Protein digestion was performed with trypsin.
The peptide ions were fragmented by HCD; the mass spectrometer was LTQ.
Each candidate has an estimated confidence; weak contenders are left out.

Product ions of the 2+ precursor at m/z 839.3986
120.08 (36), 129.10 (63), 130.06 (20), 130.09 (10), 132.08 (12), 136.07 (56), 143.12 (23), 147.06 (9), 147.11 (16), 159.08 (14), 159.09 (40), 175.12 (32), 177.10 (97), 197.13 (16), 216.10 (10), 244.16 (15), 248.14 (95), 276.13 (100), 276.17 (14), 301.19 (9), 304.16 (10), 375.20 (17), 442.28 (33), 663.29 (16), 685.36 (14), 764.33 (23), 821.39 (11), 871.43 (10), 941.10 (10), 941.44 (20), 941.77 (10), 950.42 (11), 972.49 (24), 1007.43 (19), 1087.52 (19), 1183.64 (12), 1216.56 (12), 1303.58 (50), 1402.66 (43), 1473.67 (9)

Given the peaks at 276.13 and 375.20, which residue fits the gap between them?
The residue mass of valine (V) is 99.07, which matches the gap of 99.07.

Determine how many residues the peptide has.
The peptide has 14 residues.

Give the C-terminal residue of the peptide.
Arginine (R).

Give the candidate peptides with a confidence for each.
1. (+57.02)-FAVSEDTWNEPLGR (confidence 85%)

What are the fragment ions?
276.13 b2, 177.10 a1, 248.14 a2, 1303.58 y11, 1402.66 y12, 159.09 imm(W), 120.08 imm(F), 442.28 y4, 175.12 y1, 972.49 y8, 1087.52 y9, 375.20 b3, 685.36 y6, 1216.56 y10, 871.43 y7, 1473.67 y13

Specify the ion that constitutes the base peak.
m/z 276.13, ion b2, the first 2 residues (FA), charge 1+.

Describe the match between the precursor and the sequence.
The theoretical m/z is 839.3970, which gives an error of +1.9 ppm.

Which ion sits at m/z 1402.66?
m/z: 1402.66 | Ion: y12 | Description: the last 12 residues (VSEDTWNEPLGR), charge 1+

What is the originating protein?
Endoplasmin homolog (HSP90-7, Q9STX5), residues 231 to 244; it is shared, with other genes numbering 3.